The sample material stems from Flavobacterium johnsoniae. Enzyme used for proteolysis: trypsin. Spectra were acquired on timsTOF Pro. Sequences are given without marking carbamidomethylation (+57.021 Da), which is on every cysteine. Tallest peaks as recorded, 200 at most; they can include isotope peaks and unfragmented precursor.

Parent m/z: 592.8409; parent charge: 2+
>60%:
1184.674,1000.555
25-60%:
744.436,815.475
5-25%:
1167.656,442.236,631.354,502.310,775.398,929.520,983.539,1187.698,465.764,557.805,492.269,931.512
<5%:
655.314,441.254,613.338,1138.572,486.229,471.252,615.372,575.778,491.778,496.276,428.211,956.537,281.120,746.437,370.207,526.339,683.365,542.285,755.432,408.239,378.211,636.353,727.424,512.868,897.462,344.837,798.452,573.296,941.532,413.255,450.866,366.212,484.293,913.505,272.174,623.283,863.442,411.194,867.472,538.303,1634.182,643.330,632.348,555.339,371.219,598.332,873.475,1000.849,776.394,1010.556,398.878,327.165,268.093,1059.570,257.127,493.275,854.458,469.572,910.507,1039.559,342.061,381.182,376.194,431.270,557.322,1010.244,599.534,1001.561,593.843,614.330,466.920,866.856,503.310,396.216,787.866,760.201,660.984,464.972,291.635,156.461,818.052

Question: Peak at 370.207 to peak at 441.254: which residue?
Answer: The gap amounts to 71.047; the matching residue is alanine (A) at residue mass 71.037.

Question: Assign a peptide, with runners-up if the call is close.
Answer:
1. AIANALEARQK, confident, 99%

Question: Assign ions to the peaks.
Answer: 370.207 is b4; 408.239 is y7(2+); 428.211 is internal NALE; 431.270 is y3; 441.254 is b5; 491.778 is y9-H2O(2+); 492.269 is y9-NH3(2+); 502.310 is y4; 503.310 is y4 isotope; 557.322 is y10(2+); 613.338 is y5-H2O; 614.330 is y5-NH3; 631.354 is y5; 683.365 is b7; 727.424 is y6-NH3; 744.436 is y6; 798.452 is y7-NH3; 815.475 is y7; 910.507 is b9; 929.520 is y8; 983.539 is y9-NH3; 1000.555 is y9; 1001.561 is y9 isotope; 1184.674 is p